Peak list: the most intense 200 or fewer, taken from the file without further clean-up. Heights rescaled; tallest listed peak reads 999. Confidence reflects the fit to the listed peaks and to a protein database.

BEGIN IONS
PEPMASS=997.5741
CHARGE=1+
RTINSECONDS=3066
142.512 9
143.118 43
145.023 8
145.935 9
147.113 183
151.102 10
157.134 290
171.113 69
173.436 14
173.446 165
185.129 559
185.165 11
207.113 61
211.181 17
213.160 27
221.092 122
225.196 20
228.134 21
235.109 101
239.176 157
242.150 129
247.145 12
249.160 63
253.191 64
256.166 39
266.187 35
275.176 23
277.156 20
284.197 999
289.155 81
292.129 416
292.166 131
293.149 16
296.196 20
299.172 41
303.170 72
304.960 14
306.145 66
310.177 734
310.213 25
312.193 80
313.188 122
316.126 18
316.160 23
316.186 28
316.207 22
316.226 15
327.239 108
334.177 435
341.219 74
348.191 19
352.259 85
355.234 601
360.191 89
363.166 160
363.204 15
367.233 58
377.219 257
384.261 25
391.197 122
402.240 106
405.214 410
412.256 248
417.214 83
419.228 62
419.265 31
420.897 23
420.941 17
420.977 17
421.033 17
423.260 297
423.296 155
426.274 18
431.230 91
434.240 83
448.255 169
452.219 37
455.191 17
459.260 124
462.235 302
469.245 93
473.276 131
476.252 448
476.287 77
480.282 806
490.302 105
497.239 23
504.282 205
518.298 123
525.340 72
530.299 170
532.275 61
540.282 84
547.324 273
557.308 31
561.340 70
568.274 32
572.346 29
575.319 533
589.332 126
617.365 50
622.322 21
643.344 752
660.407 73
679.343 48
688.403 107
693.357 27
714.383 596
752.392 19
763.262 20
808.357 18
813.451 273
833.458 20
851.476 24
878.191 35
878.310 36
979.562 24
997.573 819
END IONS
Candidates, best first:
1) AIVAYGLYK, probability 99%
PTMs: none | Calculated monoisotopic mass: 996.5644 Da | Intensity explained: 65% | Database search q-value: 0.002 | From protein: HIG1 domain family member 1A, mitochondrial (HIGD1A, Q9Y241) | Location: 39-47 | Observed mass: 996.567 Da | Order not fixed by the main ion series: A1-I2
Fragment assignments: y1 (147.113); y2 (310.177); y3 (423.260); y4 (480.282); y5 (643.344); y6 (714.383); y7 (813.451); b2 (185.129); b3 (284.197); b4 (355.234); b5 (518.298); b6 (575.319); b7 (688.403); y2-H2O (292.166); b6-H2O (557.308); b8-H2O (833.458); a2 (157.134); a4 (327.239); a5 (490.302); a6 (547.324); a7 (660.407); precursor-H2O (979.562); precursor (997.573); internal VA-CO (143.118); internal VA (171.113); internal IV-CO (185.165); internal AY-CO (207.113); internal IV (213.160); internal YG (221.092); internal AY (235.109); internal LY-CO (249.160); internal LY (277.156); internal AYG (292.129); internal VAY (334.177); internal VAYG (391.197); internal AYGL (405.214); internal YGLY (497.239)

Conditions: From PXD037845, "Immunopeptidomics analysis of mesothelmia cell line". The sample was prepared from Homo sapiens. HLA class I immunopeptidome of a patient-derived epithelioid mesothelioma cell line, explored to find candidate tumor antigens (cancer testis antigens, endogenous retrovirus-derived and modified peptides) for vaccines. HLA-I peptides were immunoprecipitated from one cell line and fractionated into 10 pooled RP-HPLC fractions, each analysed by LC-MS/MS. The analysis was done without digesting the sample with a protease. Instrument: Orbitrap Fusion.